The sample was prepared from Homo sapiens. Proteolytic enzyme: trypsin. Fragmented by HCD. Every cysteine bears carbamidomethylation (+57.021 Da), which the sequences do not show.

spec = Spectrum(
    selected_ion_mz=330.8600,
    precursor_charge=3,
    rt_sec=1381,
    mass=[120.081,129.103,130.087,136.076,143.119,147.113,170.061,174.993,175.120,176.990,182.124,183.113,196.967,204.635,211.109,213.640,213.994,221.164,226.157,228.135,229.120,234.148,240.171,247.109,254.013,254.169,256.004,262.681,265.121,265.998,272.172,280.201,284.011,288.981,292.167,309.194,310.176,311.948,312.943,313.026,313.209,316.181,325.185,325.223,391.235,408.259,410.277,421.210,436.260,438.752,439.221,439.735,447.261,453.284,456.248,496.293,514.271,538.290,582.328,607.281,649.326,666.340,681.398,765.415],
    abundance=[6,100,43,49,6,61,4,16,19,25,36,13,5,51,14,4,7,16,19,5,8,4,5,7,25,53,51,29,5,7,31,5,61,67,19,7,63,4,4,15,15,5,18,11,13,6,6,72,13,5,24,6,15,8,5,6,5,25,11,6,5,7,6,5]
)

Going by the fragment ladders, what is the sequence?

The neutral mass is 989.558 Da for the 3+ precursor at m/z 330.8600.

Here is the y series, read from the C-terminus and starting from water plus a proton (19.018):
y1 147.113: +128.095 = K
y2 310.176: +163.063 = Y
y3 439.221: +129.045 = E
y4 538.290: +99.069 = V
y5 666.340: +128.050 = Q
y6 765.415: +99.075 = V
The gap from the last y ion to the whole peptide (MH+) is 225.15, which corresponds to a gap that could be K + P

Beginning at a proton (1.007), read the b ions from the N-terminus:
b2 226.157: +225.150 = a gap that could be K + P
b3 325.223: +99.066 = V
b4 453.284: +128.061 = Q
b6 681.398: +228.114 = a gap that could be D + L/I, or E + V
From the final b ion to the whole peptide (MH+ minus water): 291.16 = a gap that could be K + Y

So far the sequence reads [225.150 Da]VQVEYK, with masses in place of the unread parts.

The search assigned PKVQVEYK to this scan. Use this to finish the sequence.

Gap 225.150 -> PK (225.148)
The whole peptide comes to 989.555 Da, against 989.558 measured.

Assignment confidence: 99%
Fragment ions:
ion	m/z
y1-H2O	129.103
y1-NH3	130.087
imm(Y)	136.076
y1	147.113
y3-H2O²⁺	211.109
b2	226.157
y2-H2O	292.167
y2	310.176
precursor-NH3³⁺	325.185
b3	325.223
y3-H2O	421.210
b4-NH3	436.260
y7-NH3²⁺	438.752
y3	439.221
y7²⁺	447.261
b4	453.284
int(VQVE)	456.248
y4	538.290
y5-NH3	649.326
y5	666.340
b6	681.398
y6	765.415